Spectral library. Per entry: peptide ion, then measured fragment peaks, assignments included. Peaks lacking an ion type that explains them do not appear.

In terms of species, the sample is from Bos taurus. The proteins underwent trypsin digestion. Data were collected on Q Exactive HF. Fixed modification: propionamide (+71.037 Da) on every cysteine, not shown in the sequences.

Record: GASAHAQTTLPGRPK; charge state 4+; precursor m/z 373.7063
1) 110.0714 [7] <immonium H>
2) 129.0659 [18] <b2>
3) 129.1022 [18] <y1-18>
4) 130.0863 [8] <y1-17>
5) 147.1128 [26] <y1>
6) 216.0976 [5] <b3>
7) 269.1627 [4] <y5-17^2+>
8) 277.6740 [47] <y5^2+>
9) 311.1829 [12] <int PGR>
10) 367.1735 [4] <int ASAH>
11) 426.2423 [11] <y12^3+>
12) 457.2904 [13] <y4>
13) 495.2347 [7] <b6>
14) 537.3137 [4] <y5-17>
15) 554.3411 [100] <y5>
16) 667.4274 [6] <y6>
Certainty: confident